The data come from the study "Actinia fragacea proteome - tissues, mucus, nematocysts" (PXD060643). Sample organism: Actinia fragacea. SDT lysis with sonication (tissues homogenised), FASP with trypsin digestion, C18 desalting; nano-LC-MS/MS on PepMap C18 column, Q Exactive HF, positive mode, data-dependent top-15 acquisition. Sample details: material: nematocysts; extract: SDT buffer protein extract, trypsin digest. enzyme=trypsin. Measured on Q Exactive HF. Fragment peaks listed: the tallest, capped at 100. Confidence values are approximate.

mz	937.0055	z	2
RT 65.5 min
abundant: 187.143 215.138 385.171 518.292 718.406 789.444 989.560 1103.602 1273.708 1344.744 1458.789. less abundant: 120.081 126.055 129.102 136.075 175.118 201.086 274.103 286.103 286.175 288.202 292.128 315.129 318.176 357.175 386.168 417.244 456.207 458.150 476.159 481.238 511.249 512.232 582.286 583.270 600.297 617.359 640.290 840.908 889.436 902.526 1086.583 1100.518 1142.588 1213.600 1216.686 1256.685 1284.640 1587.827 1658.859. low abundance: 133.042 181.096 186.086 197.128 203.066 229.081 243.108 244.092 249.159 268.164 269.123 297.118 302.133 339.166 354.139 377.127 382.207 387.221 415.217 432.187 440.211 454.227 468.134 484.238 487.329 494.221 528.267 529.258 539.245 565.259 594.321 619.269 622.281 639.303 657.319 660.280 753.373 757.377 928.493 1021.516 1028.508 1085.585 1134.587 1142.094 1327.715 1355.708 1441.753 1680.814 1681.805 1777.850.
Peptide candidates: {"TLAENAGLNSIATVTELR": "high"}
Modifications: none | Chemical formula: C79H137N23O29 | Theoretical neutral mass: 1871.9953 Da | Mass error: +0.6 ppm | Intensity explained: 70% | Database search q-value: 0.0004 | Residues whose order the peaks leave open: T1-L2
Explained peaks: y1 = 175.12; internal-NA = 186.09; a2 = 187.14; b2-H2O = 197.13; internal-AE = 201.09; b2 = 215.14; internal-NAG = 243.11; internal-EN = 244.09; b3-H2O = 268.16; b3 = 286.18; y2 = 288.20; internal-AEN-H2O = 297.12; internal-AEN = 315.13; internal-AENA = 386.17; a4 = 387.22; b4 = 415.22; y3 = 417.24; b5-H2O = 511.25; b5-NH3 = 512.23; y4 = 518.29; b5 = 529.26; b6-H2O = 582.29; b6-NH3 = 583.27; b6 = 600.30; y5 = 617.36; b7-H2O = 639.30; b7-NH3 = 640.29; b7 = 657.32; y6 = 718.41; b8-NH3 = 753.37; y7 = 789.44; y8 = 902.53; p-NH3(2+) = 928.49; y9 = 989.56; y10-H2O = 1085.59; y10-NH3 = 1086.58; y10 = 1103.60; y11 = 1216.69; y12-NH3 = 1256.69; y12 = 1273.71; y13-NH3 = 1327.72; y13 = 1344.74; b14 = 1355.71; y14-NH3 = 1441.75; y14 = 1458.79; y15 = 1587.83; y16 = 1658.86